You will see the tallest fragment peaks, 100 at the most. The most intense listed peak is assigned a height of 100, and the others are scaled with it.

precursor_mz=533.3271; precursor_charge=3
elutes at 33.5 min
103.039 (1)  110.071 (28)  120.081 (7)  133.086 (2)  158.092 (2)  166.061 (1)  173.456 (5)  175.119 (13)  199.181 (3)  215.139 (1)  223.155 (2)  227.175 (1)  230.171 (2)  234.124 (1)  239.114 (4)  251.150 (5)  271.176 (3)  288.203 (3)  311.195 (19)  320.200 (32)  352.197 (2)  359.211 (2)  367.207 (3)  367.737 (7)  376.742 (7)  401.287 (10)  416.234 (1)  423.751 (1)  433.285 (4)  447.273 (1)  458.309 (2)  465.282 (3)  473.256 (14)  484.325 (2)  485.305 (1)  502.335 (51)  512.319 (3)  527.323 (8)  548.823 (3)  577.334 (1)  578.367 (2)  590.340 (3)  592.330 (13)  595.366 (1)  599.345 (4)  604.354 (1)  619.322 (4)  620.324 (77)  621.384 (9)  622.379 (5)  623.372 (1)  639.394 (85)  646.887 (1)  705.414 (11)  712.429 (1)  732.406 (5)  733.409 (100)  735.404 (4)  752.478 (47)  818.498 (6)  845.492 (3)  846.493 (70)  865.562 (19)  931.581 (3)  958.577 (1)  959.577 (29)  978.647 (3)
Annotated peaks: 175.119 (y1+ +R), 288.203 (y2+ +L), 401.287 (y3+ +L), 502.335 (y4+ +T), 639.394 (y5+ +H), 320.200 (y5++), 752.478 (y6+ +L), 376.742 (y6++), 865.562 (y7+ +L), 433.285 (y7++), 978.647 (y8+ +L), 359.211 (b1+ +(+229.16)-E), 416.234 (b2+ +G), 473.256 (b3+ +G), 620.324 (b4+ +F), 733.409 (b5+ +L), 846.493 (b6+ +L), 959.577 (b7+ +L), 548.823 (b8++ +H), 599.345 (b9++ +T), 712.429 (b11++ +LL), 158.092 (y1-NH3+), 271.176 (y2-NH3+), 484.325 (y4-H2O+), 485.305 (y4-NH3+), 621.384 (y5-H2O+), 311.195 (y5-H2O++), 367.737 (y6-H2O++), 590.340 (b9-H2O++), 646.887 (b10-H2O++), 592.330 (a4+), 705.414 (a5+), 818.498 (a6+), 931.581 (a7+), 527.323 (prec-H2O+++), 199.181 (int(LL-CO)), 215.139 (int(TL)), 223.155 (int(LH-CO)), 227.175 (int(LL)), 239.114 (int(HT)), 251.150 (int(LH)), 352.197 (int(LHT)), 465.282 (int(LLHT)), 110.071 (immonium H), 120.081 (immonium F), 230.171 (tag ion)
Rank 1: (+229.16)-EGGFLLLHTLLR
P(correct): 99%
Chemical formula: C72[13C]4H125N18[15N]O18
Bonds covered: 11 of 11
Species: Homo sapiens
Neutral mass: 1596.959 Da
Order not fixed by the main ion series: none

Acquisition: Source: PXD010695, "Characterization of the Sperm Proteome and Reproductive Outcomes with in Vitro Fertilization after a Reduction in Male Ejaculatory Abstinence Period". The sample originates from Homo sapiens. Experimental condition: material: sperm from semen; clinical group: normal. The digestion used trypsin. Instrument: Orbitrap Fusion (fragmentation by HCD).